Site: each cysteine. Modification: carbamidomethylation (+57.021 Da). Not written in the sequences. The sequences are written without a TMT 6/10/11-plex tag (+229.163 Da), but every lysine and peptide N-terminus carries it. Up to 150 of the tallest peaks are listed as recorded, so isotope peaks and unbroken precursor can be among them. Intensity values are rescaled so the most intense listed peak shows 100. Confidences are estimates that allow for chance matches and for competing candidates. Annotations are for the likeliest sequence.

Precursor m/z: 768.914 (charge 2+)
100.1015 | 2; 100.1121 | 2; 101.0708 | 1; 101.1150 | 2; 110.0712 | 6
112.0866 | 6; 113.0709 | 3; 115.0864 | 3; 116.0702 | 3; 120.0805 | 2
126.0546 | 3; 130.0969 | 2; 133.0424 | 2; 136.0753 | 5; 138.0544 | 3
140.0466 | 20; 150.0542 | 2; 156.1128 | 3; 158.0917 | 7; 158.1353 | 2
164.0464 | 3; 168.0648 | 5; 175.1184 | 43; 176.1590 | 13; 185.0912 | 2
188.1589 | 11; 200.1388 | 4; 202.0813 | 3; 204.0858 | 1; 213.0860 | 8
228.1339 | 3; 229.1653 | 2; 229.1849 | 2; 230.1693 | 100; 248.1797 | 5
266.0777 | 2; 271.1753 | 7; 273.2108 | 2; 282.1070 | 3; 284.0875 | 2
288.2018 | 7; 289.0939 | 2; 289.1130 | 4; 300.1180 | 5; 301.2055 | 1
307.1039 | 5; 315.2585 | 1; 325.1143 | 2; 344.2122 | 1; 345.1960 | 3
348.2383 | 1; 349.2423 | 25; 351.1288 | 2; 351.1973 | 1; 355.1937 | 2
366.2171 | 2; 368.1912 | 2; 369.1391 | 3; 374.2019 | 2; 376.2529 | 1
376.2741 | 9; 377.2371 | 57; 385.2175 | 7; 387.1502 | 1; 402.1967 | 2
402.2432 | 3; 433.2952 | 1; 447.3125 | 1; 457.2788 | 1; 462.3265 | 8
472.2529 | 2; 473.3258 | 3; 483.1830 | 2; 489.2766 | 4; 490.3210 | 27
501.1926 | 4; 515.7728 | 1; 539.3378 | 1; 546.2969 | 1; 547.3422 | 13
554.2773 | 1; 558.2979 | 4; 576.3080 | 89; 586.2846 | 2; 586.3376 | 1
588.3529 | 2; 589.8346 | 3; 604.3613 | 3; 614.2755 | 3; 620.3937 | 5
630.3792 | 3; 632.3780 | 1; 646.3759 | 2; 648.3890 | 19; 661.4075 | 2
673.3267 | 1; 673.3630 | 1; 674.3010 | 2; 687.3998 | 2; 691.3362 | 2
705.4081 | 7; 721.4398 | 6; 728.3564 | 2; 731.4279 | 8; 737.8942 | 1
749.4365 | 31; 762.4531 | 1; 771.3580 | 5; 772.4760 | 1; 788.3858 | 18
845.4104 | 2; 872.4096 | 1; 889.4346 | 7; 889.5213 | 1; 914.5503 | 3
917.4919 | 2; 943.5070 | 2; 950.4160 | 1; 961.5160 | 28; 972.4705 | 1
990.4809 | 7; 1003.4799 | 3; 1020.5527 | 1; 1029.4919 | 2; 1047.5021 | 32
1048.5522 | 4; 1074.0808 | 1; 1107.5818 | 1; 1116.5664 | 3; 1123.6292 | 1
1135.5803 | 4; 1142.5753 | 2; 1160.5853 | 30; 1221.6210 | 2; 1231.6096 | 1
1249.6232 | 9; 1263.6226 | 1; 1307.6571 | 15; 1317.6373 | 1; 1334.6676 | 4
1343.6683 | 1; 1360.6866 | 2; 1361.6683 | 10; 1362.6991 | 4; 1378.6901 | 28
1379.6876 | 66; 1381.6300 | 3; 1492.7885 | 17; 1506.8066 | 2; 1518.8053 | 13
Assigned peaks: 175.1184 y1 +R, 288.2018 y2 +I, 402.2432 y3 +N, 489.2766 y4 +S, 576.3080 y5 +S, 691.3362 y6 +D, 788.3858 y7 +P, 889.4346 y8 +T, 990.4809 y9 +T, 1047.5021 y10 +G, 1160.5853 y11 +L, 377.2371 b1 +F, 490.3210 b2 +L, 547.3422 b3 +G, 648.3890 b4 +T, 749.4365 b5 +T, 961.5160 b7 +PD, 1048.5522 b8 +S, 1135.5803 b9 +S, 1249.6232 b10 +N, 1362.6991 b11 +I, 158.0917 y1-NH3, 271.1753 y2-NH3, 385.2175 y3-NH3, 472.2529 y4-NH3, 558.2979 y5-H2O, 673.3267 y6-H2O, 771.3580 y7-NH3, 872.4096 y8-NH3, 972.4705 y9-H2O, 1029.4919 y10-H2O, 1142.5753 y11-H2O, 630.3792 b4-H2O, 731.4279 b5-H2O, 943.5070 b7-H2O, 1231.6096 b10-H2O, 349.2423 a1, 462.3265 a2, 620.3937 a4, 721.4398 a5, 1020.5527 a8, 1107.5818 a9, 1221.6210 a10, 185.0912 int. PD-CO, 200.1388 int. NI-CO, 202.0813 int. SN, 213.0860 int. PD, 228.1339 int. NI, 282.1070 int. PDS-H2O, 289.1130 int. SSN, 300.1180 int. PDS, 387.1502 int. PDSS, 402.1967 int. SSNI, 501.1926 int. PDSSN, 614.2755 int. PDSSNI, 112.0866 imm(R-NH3), 120.0805 imm(F), 230.1693 intact tag
Best match: FLGTTPDSSNIR
Confidence: 99%
Alternative assignments: n/a
Molecular formula: C64[13C]4H110N17[15N]O22
Monoisotopic mass: 1535.8147 Da
Matched intensity: 65%
Protein: Uncharacterized protein (NEMVEDRAFT_v1g106828, A7S6Z9)
Location: 362-373
Species: Nematostella vectensis
Order not shown by the fragments: none

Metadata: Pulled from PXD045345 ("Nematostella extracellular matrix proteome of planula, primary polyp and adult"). Organism: Nematostella vectensis. Conditions of this sample: material: decellularized mesoglea (extracellular matrix). enzyme=trypsin. Spectrometer: Q Exactive.